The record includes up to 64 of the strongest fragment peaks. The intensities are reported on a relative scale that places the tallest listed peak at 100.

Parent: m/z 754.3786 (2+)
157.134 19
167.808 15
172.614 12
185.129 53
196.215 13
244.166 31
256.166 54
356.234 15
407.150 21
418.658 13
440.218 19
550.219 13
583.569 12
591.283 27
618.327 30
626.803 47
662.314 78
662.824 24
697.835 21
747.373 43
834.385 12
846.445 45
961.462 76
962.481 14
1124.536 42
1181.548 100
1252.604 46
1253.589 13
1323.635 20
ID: LAAAGYDVEKNNSR
Chance of being right: 99%
PTMs: none; Molecular formula: C63H102N20O23; Monoisotopic mass: 1506.7427 Da; Mass error: -0.0 ppm; Bond coverage: 9 of 13; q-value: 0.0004; Cleavage: one end was not made by the enzyme
Ion assignments: a2 at 157.134; b2 at 185.129; b3 at 256.166; y10(2+) at 591.283; y5 at 618.327; y11(2+) at 626.803; b7 at 662.314; y13(2+) at 697.835; y6 at 747.373; y7 at 846.445; y8 at 961.462; y9 at 1124.536; y10 at 1181.548; y11 at 1252.604; y12 at 1323.635

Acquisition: The sample is from Mus musculus. Digestion enzyme: trypsin. Instrument = Orbitrap Exploris 480; fragmentation = HCD.